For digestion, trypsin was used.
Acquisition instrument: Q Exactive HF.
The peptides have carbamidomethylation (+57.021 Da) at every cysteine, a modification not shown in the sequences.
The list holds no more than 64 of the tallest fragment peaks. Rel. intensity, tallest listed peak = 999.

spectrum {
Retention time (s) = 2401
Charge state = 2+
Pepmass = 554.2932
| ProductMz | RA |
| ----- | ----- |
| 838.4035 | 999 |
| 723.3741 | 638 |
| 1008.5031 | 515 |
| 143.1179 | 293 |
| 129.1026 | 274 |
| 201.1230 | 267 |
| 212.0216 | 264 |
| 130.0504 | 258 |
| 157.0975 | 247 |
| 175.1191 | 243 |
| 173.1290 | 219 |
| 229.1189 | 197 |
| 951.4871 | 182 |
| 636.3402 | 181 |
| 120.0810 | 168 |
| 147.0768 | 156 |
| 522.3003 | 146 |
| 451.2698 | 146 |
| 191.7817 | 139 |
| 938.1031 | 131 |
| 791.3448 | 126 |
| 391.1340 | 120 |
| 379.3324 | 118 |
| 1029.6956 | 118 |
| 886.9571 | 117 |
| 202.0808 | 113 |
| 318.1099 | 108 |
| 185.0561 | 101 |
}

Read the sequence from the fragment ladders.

The precursor at m/z 554.2932 with charge 2+ has a neutral mass of 1106.572 Da.

Starting from water plus a proton (19.018), the y series reads from the C-terminus:
y1 175.1191: +156.1013 = R
y3 451.2698: +276.1507 = a mass that would fit L/I + Y
y4 522.3003: +71.0305 = A
y5 636.3402: +114.0399 = N
y6 723.3741: +87.0339 = S
y7 838.4035: +115.0294 = D
y8 951.4871: +113.0836 = L/I
y9 1008.5031: +57.0160 = G
Delta mass, final y ion to intact peptide (MH+): 99.08 = V

Together the steps give VGLDSNA[276.1507]R, with each open stretch written as its mass. Any L could be I.

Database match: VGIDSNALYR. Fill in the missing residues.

The gap of 276.1507 is LY, calculated 276.147.
Its calculated mass is 1106.572 Da, and the precursor gives 1106.572.

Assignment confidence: near certain, 99%
Peak annotations: y1 at 175.1191, y3 at 451.2698, y4 at 522.3003, y5 at 636.3402, y6 at 723.3741, y7 at 838.4035, y8 at 951.4871, y9 at 1008.5031, b2 at 157.0975, a2 at 129.1026, internal ID-CO at 201.1230, internal SN at 202.0808, internal ID at 229.1189